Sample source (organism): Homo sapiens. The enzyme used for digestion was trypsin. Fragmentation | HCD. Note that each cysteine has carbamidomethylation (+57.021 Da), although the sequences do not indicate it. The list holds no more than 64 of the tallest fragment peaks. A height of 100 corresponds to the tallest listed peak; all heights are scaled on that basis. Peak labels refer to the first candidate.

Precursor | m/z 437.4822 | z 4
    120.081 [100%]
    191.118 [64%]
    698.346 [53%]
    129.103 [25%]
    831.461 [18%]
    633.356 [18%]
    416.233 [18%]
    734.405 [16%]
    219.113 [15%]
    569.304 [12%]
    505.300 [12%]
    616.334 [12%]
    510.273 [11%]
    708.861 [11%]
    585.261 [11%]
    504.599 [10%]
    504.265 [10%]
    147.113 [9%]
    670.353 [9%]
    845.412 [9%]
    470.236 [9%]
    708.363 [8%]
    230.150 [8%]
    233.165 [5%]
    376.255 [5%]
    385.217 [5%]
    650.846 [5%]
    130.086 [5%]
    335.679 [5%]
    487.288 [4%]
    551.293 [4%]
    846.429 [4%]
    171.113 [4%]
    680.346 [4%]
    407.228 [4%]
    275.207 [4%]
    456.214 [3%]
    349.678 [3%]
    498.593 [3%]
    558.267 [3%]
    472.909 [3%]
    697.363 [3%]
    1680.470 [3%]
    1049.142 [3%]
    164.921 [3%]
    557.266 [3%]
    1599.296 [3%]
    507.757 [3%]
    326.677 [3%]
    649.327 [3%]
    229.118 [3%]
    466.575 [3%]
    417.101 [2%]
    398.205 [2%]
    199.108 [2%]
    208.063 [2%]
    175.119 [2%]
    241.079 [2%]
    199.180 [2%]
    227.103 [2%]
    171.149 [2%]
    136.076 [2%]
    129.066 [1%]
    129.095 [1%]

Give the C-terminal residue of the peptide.
The residue is lysine (K).

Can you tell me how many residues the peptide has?
It contains 15 residues.

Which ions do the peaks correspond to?
F immonium: 120.081
a2: 191.118
y1-H2O: 129.103
y7: 831.461
y5: 633.356
y7²⁺: 416.233
y6: 734.405
b2: 219.113
y4: 505.300
y5-NH3: 616.334
y13³⁺: 510.273
y12²⁺ iso1: 708.861
y1: 147.113
int(RPSQ(deam)): 470.236
y12²⁺: 708.363
int(TK): 230.150
y3: 376.255
int(LDR): 385.217
y11²⁺: 650.846
y1-NH3: 130.086
y4-H2O: 487.288
int(PT-CO): 171.113
y7-H2O²⁺: 407.228
y2: 275.207
int(LD): 229.118
int(PT): 199.108
int(Q(deam)P): 227.103

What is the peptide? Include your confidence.
AFLDRPSQ(deam)PTQETKK 99%

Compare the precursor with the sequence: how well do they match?
With a calculated m/z of 437.4810, the error comes to +2.8 ppm.

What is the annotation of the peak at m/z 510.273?
Peak m/z 510.273 -> y13³⁺: the last 13 residues (LDRPSQPTQETKK), charge 3+.

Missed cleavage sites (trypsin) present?
The chain stayed uncut after K14, which makes 1.